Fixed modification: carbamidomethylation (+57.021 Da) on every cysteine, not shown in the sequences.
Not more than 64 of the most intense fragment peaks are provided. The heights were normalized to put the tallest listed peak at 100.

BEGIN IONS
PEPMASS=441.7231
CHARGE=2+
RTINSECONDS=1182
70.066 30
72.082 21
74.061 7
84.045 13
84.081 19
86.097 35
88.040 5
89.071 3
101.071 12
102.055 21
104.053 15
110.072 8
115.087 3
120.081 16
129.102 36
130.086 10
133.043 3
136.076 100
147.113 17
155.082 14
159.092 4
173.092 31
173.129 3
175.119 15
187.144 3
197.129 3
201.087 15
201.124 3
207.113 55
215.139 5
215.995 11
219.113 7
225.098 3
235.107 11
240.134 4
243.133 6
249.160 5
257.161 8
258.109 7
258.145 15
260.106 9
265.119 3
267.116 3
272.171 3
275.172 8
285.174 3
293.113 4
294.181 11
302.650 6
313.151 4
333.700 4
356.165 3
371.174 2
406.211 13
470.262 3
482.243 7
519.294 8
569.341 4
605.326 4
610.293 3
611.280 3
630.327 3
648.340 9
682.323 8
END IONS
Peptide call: AYEIMQK (0.99)
Chemical formula: C39H63N9O12S; Explained intensity: 60%; Bonds covered: 5 of 6; Organism: Echinococcus multilocularis; Neutral mass: 881.432 Da
Assignments:
84.045	E-18 immonium
84.081	K-17 immonium
86.097	L/I immonium
101.071	Q immonium
102.055	E immonium
104.053	M immonium
129.102	y1-18
130.086	y1-17
136.076	Y immonium
147.113	y1
207.113	a2
215.139	internal-EI-28
235.107	b2
243.133	internal-EI
257.161	y2-18
258.145	y2-17
260.106	internal-MQ
265.119	internal-YE-28
275.172	y2
293.113	internal-YE
406.211	y3
519.294	y4
630.327	y5-18
648.340	y5

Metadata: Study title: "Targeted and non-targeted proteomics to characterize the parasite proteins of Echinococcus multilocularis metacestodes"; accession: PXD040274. Origin (species): Echinococcus multilocularis. Recorded for this sample: material: metacestode vesicle tissue; method: nanoLC C18, Q Exactive, data-dependent label-free. Enzyme used for proteolysis: trypsin. Which fragmentation method? HCD.